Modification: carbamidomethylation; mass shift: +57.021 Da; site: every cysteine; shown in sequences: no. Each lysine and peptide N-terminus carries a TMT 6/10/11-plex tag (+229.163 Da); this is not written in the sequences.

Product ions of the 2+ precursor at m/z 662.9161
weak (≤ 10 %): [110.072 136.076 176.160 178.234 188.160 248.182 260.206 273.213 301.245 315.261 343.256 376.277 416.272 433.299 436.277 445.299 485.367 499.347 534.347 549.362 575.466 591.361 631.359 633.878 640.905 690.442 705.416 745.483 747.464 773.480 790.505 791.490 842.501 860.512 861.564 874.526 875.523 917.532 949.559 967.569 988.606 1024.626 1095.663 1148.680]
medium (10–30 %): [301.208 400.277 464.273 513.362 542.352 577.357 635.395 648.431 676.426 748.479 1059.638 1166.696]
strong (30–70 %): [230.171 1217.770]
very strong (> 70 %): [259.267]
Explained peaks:
y1 +K: 376.277
y2 +G: 433.299
y3 +T: 534.347
y4 +T: 635.395
y5 +L: 748.479
y6 +I: 861.564
y7 +Y: 1024.626
b1 +A: 301.208
b2 +Y: 464.273
b3 +I: 577.357
b4 +L: 690.442
b5 +T: 791.490
b7 +TG: 949.559
y2-NH3: 416.272
b5-H2O: 773.480
b6-H2O: 874.526
a1: 273.213
a2: 436.277
a3: 549.362
imm Y: 136.076
whole tag: 230.171
Peptide call: AYILTTGK (very strong)
PTMs: only the fixed ones
Formula: C56[13C]8H107N11[15N]2O16
Monoisotopic mass: 1323.8168 Da
Precursor error: +0.7 ppm
Matched intensity: 33%
Cleavages seen: 7 of 7
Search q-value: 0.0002

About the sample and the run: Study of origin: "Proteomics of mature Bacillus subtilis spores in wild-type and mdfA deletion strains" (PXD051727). The sample was taken from Bacillus subtilis PY79. Sample conditions: strain: PY79; material: mature spores; extract: high pH reversed-phase peptide fraction; fraction: 7. Proteolysis was carried out with trypsin. The instrument was Orbitrap Fusion.